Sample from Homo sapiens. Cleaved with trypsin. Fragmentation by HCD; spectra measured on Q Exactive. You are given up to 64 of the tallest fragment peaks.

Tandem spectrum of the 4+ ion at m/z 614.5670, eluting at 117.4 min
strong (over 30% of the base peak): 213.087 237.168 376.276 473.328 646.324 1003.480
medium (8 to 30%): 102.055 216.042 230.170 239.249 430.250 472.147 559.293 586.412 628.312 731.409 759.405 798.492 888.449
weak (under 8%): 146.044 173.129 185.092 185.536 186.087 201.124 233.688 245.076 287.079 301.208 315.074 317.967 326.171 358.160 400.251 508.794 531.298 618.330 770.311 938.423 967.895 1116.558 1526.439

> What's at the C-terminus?
Lysine, i.e. K.

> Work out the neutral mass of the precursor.
2454.239 Da [(m/z − 1.00728) × 4].

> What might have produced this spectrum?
{"(+229.16)-AEESIEDIY(+79.97)ANIPDLPK(+229.16)": 0.99}

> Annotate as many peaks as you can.
376.276 -> y1; 473.328 -> y2; 237.168 -> y2^2+; 586.412 -> y3; 798.492 -> y5; 301.208 -> b1; 430.250 -> b2; 559.293 -> b3; 646.324 -> b4; 759.405 -> b5; 888.449 -> b6; 1003.480 -> b7; 1116.558 -> b8; 628.312 -> b4-H2O; 531.298 -> a3; 618.330 -> a4; 731.409 -> a5; 173.129 -> internal-SI-CO; 185.092 -> internal-PD-CO; 186.087 -> internal-AN; 201.124 -> internal-SI; 213.087 -> internal-PD; 245.076 -> internal-ED; 287.079 -> internal-Y(+79.97)A-CO; 315.074 -> internal-Y(+79.97)A; 326.171 -> internal-IPD; 358.160 -> internal-IED; 472.147 -> internal-DIY(+79.97); 102.055 -> immonium E; 216.042 -> immonium Y(ph); 230.170 -> cleaved tag

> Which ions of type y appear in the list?
y1, y2, y3 and y5.

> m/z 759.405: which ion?
m/z 759.405 is labelled b5, which refers to the first 5 residues (AEESI), charge 1+.

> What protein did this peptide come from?
Palmdelphin (PALMD, Q9NP74), residues 132 to 148.